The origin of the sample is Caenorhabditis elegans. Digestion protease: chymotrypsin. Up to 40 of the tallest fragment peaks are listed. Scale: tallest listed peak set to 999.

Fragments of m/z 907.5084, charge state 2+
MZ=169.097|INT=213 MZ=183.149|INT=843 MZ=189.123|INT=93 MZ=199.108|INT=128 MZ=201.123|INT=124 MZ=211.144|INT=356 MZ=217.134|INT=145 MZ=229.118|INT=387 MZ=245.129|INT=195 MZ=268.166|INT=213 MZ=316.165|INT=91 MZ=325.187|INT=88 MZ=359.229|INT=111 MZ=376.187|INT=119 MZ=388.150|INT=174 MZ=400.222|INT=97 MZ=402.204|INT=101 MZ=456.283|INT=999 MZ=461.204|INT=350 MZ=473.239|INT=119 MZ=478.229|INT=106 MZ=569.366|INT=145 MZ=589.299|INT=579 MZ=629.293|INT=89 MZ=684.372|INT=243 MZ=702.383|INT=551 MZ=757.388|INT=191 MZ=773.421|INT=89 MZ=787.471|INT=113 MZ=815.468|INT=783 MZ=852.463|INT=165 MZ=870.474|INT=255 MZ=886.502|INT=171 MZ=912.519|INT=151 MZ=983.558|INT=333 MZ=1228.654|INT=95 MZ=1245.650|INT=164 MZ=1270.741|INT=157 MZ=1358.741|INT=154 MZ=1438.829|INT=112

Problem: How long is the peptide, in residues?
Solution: 17 residues long.

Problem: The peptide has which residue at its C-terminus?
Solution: The residue is leucine or isoleucine (L/I).

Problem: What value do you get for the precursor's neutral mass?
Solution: 1813.002 Da, i.e. (m/z − 1.00728) × 2.

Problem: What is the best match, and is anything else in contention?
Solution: LDFPAPTFDKIIPIGGL
Est. probability: 0.99
Competing matches: none close

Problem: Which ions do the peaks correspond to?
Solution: y2 = 189.12, a2 = 201.12, b2 = 229.12, PIG internal = 268.17, FPA internal = 316.17, PIGG internal = 325.19, y4 = 359.23, b3 = 376.19, y5 = 456.28, PTFD internal = 461.20, b4 = 473.24, y6 = 569.37, PTFDK internal = 589.30, PAPTFD internal = 629.29, PTFDKI internal = 702.38, b11 = 1245.65, y12 = 1270.74, b12 = 1358.74, y14 = 1438.83

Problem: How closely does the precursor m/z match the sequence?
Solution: The expected m/z is 907.5086, making the error -0.2 ppm.

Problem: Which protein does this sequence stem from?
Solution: glucuronosyltransferase (ugt-19, Q9TYY5), residues 257 to 273; it is shared, with other genes numbering 1.

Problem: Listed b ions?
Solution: b2, b3, b4, b11 and b12.

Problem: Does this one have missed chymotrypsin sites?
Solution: Cleavage was missed after L1 and F8, for a total of 2.